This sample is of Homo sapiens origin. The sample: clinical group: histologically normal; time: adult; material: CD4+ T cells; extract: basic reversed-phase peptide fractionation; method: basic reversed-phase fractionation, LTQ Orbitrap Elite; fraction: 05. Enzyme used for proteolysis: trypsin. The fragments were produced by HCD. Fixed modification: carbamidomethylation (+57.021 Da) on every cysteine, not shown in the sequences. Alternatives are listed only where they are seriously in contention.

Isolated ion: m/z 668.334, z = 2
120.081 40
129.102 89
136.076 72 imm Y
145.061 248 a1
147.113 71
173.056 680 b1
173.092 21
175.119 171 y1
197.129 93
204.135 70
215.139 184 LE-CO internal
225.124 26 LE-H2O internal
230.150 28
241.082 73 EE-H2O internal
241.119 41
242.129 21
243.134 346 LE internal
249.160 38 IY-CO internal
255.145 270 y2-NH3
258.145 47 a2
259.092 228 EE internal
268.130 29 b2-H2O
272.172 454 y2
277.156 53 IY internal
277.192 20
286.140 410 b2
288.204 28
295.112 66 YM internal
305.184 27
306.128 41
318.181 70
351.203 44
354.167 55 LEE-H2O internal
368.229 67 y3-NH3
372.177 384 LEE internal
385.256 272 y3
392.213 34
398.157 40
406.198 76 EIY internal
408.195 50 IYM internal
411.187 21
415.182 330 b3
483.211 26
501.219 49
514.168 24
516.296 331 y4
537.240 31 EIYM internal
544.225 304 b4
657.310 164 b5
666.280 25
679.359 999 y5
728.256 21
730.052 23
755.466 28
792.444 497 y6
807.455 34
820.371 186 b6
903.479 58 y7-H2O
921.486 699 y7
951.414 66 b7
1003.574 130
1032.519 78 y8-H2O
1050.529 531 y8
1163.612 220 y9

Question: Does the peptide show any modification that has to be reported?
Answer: Yes: carbamylation on the N-terminus.

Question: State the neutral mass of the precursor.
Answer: Taking the proton mass 1.00728 off the m/z and then multiplying by 2 gives 1334.653 Da.

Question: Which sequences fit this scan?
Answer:
1) (carb)-ELEEIYMLPR 99%

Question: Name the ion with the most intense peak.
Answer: Identity of m/z 679.359: y5 - the last 5 residues (YMLPR), charge 1+.

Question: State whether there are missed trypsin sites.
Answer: No missed cleavages.

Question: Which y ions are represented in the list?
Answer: y1, y2, y3, y4, y5, y6, y7, y8 and y9.